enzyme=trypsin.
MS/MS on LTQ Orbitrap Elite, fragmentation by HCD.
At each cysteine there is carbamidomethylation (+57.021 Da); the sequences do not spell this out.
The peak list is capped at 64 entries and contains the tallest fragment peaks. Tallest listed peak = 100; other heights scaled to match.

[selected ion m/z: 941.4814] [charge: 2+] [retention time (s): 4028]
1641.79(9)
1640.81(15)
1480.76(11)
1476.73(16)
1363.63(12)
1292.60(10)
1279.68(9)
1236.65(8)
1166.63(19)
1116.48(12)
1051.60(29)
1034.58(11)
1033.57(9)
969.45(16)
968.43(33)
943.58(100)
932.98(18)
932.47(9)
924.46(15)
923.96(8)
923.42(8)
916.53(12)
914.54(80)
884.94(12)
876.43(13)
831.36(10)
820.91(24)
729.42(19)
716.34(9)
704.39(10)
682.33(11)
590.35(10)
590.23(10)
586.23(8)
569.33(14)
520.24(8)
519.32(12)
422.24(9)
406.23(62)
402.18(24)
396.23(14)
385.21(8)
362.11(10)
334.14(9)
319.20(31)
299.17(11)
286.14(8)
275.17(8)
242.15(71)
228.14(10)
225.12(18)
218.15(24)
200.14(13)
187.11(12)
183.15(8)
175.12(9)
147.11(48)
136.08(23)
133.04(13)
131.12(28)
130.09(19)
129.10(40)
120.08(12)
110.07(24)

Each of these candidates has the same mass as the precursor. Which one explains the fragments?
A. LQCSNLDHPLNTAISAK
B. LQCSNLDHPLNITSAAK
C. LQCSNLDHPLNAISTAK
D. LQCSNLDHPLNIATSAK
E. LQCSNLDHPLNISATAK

The answer is C.

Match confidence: 0.99
Assignments: 147.11 = y1 +K | 218.15 = y2 +A | 319.20 = y3 +T | 406.23 = y4 +S | 519.32 = y5 +I | 590.35 = y6 +A | 704.39 = y7 +N | 914.54 = y9 +PL | 1051.60 = y10 +H | 1166.63 = y11 +D | 1279.68 = y12 +L | 1480.76 = y14 +SN | 1640.81 = y15 +C | 820.91 = y15++ | 884.94 = y16++ +Q | 242.15 = b2 +LQ | 402.18 = b3 +C | 716.34 = b6 +SNL | 831.36 = b7 +D | 968.43 = b8 +H | 1292.60 = b11 +PLN | 1363.63 = b12 +A | 682.33 = b12++ | 1476.73 = b13 +I | 129.10 = y1-H2O | 130.09 = y1-NH3 | 200.14 = y2-H2O | 1033.57 = y10-H2O | 1034.58 = y10-NH3 | 876.43 = y16-NH3++ | 225.12 = b2-NH3 | 586.23 = b5-NH3 | 932.47 = parent-H2O++ | 932.98 = parent-NH3++ | 228.14 = int. NL | 299.17 = int. LNA | 362.11 = int. CSN | 396.23 = int. PLNA | 110.07 = Imm-H | 133.04 = Imm-C(cam)